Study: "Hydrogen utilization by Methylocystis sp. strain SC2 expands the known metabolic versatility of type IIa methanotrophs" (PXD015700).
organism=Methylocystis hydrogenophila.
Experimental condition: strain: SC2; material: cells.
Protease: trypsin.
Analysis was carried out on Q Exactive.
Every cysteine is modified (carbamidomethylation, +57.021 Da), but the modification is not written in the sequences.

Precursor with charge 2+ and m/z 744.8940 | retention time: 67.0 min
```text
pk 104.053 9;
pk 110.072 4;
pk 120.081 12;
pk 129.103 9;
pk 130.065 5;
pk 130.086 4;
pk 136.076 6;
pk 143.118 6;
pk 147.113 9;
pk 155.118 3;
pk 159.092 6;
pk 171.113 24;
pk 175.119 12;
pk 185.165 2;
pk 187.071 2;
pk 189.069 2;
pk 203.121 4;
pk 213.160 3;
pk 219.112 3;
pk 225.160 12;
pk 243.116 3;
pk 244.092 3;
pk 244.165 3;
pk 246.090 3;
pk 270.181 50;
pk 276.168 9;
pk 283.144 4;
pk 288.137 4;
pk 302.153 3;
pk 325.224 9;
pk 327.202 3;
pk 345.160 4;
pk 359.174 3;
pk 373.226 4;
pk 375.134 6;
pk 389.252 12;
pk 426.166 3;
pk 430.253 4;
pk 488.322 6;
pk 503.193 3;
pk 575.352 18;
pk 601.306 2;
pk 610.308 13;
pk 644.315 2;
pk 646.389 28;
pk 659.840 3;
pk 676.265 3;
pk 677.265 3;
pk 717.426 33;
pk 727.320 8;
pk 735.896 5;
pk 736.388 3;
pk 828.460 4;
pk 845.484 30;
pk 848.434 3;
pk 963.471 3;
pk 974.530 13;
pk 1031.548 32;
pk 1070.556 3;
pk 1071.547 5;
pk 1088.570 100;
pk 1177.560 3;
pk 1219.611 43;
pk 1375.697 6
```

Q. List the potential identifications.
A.
* IGVMGGEQAASVLTR, 99%

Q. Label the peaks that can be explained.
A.
104.053,imm. M
143.118,a2+
171.113,b2+
175.119,y1+
185.165,VL-CO internal
187.071,GE internal
189.069,MG internal
213.160,VL internal
244.092,GGE internal
246.090,MGG internal
270.181,b3+
276.168,y2+
288.137,GVM internal
345.160,GVMG internal
375.134,MGGE internal
389.252,y3+
488.322,y4+
575.352,y5+
601.306,y12-H2O++
610.308,y12++
646.389,y6+
659.840,y13++
717.426,y7+
735.896,parent-H2O++
736.388,parent-NH3++
828.460,y8-NH3+
845.484,y8+
974.530,y9+
1031.548,y10+
1070.556,y11-H2O+
1071.547,y11-NH3+
1088.570,y11+
1219.611,y12+
1375.697,y14+

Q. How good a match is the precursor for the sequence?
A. Since the calculated m/z is 744.8956, the error works out to -2.1 ppm.

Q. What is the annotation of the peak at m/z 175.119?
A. Peak at m/z 175.119, assigned y1+: the last residue (R), charge 1+.

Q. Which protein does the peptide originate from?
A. Methylcrotonoyl-CoA carboxylase (F7D13_12815, A0ABX6EJB0, Methylocystis rosea), residues 442 to 456; number of other genes with the same peptide: 1.